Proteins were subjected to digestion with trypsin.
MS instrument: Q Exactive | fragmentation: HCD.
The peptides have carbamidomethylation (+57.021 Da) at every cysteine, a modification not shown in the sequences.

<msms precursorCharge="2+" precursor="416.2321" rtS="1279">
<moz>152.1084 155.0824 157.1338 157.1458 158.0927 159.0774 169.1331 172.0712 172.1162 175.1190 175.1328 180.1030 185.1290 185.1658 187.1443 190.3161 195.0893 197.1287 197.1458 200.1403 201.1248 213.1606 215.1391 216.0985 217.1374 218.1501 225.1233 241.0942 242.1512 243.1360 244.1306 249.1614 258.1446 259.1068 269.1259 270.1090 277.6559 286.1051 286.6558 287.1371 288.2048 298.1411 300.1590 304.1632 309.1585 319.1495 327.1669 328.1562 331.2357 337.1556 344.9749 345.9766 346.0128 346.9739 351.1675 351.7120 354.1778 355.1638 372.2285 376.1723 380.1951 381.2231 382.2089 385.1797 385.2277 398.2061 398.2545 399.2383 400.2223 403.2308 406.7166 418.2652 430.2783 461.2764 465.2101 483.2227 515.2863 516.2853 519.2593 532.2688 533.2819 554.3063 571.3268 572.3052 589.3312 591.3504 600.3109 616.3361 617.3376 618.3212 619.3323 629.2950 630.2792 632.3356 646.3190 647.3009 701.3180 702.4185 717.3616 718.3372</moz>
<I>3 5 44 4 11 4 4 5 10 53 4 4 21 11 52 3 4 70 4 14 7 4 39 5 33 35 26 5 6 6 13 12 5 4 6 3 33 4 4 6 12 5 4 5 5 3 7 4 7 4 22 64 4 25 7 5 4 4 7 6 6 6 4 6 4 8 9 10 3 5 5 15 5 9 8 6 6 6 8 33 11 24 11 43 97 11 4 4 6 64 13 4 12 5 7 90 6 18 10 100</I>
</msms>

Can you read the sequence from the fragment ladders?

Given a precursor m/z of 416.2321 and a charge of 2+, the neutral mass equals 830.450 Da.

Here is the y series, read from the C-terminus and starting from water plus a proton (19.018):
y2 218.1501: +199.1323 = possibly A + K (order not shown)
y3 331.2357: +113.0856 = L/I
y4 418.2652: +87.0295 = S
y6 589.3312: +171.0660 = possibly G + N (order not shown)
y7 702.4185: +113.0873 = L/I
Last y -> MH+ (whole peptide): 129.04 = E

b series, N-terminal end first, starting from the mass of a proton (1.007):
b2 243.1360: +242.1287 = possibly E + L/I, or K + N (order not shown)
b3 300.1590: +57.0230 = G

Given the precursor mass, the b ion at 300.1590 and the y ion at 418.2652 break bonds that are 114.04 apart: N

Together the steps give ELGNSL[199.1323 Da], with each open stretch written as its mass. Mass does not tell L from I, so L stands for either.

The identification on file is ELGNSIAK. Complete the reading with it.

The gap of 199.1323 is AK, calculated 199.132.
The whole peptide comes to 830.450 Da, against 830.450 measured.

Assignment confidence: firm
Ion assignments:
| m/z | ion |
|---|---|
| 589.3312 | y6 |
| 572.3052 | y6-17 |
| 215.1391 | a2 |
| 218.1501 | y2 |
| 225.1233 | b2-18 |
| 702.4185 | y7 |
| 418.2652 | y4 |
| 200.1403 | y2-18 |
| 571.3268 | y6-18 |
| 201.1248 | y2-17 |
| 331.2357 | y3 |
| 515.2863 | y5-17 |
| 483.2227 | b5-18 |
| 243.1360 | b2 |
| 351.7120 | y7^2+ |
| 258.1446 | y5-17^2+ |
| 241.0942 | internal-GNS-18 |
| 300.1590 | b3 |
| 259.1068 | internal-GNS |
| 286.6558 | y6-17^2+ |